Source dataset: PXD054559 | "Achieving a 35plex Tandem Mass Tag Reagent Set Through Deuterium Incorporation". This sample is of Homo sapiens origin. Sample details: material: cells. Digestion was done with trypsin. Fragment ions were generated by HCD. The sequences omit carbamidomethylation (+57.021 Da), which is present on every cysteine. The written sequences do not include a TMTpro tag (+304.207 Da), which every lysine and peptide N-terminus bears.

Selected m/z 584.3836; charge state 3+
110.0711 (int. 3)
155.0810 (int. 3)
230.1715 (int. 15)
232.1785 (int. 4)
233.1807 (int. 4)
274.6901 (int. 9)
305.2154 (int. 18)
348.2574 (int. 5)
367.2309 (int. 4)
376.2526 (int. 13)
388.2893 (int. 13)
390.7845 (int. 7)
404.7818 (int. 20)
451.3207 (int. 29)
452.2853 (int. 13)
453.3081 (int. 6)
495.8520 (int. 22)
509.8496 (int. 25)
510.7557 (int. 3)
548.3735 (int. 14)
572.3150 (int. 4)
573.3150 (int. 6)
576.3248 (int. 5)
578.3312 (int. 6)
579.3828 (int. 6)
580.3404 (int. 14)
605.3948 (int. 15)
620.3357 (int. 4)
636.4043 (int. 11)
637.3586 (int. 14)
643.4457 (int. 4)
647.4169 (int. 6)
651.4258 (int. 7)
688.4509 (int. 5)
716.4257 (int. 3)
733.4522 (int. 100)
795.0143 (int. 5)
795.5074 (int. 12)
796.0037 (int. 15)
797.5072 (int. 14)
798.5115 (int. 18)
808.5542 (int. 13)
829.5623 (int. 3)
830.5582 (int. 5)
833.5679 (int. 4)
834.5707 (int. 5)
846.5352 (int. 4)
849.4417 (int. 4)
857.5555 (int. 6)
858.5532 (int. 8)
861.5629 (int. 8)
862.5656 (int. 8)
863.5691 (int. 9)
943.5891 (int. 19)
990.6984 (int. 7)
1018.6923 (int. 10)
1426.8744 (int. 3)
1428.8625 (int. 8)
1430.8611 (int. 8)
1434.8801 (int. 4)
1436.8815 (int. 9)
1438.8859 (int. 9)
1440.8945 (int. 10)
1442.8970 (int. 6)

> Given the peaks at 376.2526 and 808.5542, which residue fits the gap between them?
Spacing 432.3016 -> lysine (K) with a TMTpro tag, residue mass 432.3021.

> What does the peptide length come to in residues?
8 residues.

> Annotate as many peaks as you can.
ion	m/z
y1 +K	451.3207
y2 +Q	579.3828
y3 +G	636.4043
y4 +P	733.4522
y4^2+	367.2309
y5 +I	846.5352
y6 +P	943.5891
y7^2+ +K	688.4509
b1 +A	376.2526
b2 +K	808.5542
b2^2+	404.7818
b3^2+ +P	453.3081
b4 +I	1018.6923
b4^2+	509.8496
y4-17	716.4257
a1	348.2574
a4	990.6984
PG internal	155.0810
KPI internal	643.4457
intact tag	305.2154

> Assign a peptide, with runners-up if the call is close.
AKPIPGQK, secure

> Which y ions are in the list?
y1, y2, y3, y4, y5, y6 and y7.

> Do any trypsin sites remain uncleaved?
None present.

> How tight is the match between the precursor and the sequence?
By calculation the m/z is 584.3835, which means an error of +0.2 ppm.